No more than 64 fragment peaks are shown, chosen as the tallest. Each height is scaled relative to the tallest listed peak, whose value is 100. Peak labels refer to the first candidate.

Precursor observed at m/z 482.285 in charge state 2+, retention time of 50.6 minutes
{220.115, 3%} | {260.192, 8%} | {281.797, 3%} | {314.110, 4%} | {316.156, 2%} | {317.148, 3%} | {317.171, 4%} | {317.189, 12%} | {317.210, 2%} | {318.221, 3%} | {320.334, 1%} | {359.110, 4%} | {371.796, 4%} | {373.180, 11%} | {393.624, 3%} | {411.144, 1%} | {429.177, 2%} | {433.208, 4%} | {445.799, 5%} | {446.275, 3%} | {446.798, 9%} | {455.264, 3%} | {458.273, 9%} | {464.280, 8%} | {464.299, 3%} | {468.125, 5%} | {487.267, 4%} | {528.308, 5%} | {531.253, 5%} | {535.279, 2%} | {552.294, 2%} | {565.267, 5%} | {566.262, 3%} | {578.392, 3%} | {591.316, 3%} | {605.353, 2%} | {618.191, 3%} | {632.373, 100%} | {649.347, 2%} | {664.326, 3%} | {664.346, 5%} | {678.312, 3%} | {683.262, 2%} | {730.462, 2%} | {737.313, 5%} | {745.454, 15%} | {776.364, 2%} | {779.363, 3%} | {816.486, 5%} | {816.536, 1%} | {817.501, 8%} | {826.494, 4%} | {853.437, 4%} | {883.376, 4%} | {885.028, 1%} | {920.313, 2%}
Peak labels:
| m/z | ion |
|---|---|
| 260.192 | y2 |
| 317.210 | y3 |
| 373.180 | internal-PAFG |
| 464.280 | y4 |
| 632.373 | y6 |
| 745.454 | y7 |
| 816.486 | y8 |
Plausible peptides:
1. FALPAFGLK (very strong, 99%)
Modifications: none | Chemical formula: C49H74N10O10 | Theoretical neutral mass: 962.5589 Da | Intensity explained: 45% | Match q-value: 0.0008 | Organism: Caulobacter vibrioides | Precursor neutral mass: 962.555 Da | Cleavage: one end was not made by the enzyme | Order taken from the database: P4-A5, L8-K9

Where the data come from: Sample species: Caulobacter vibrioides NA1000. Conditions of this sample: strain: NA1000; medium: PYE. The protease used was trypsin. Instrument of acquisition: timsTOF Pro.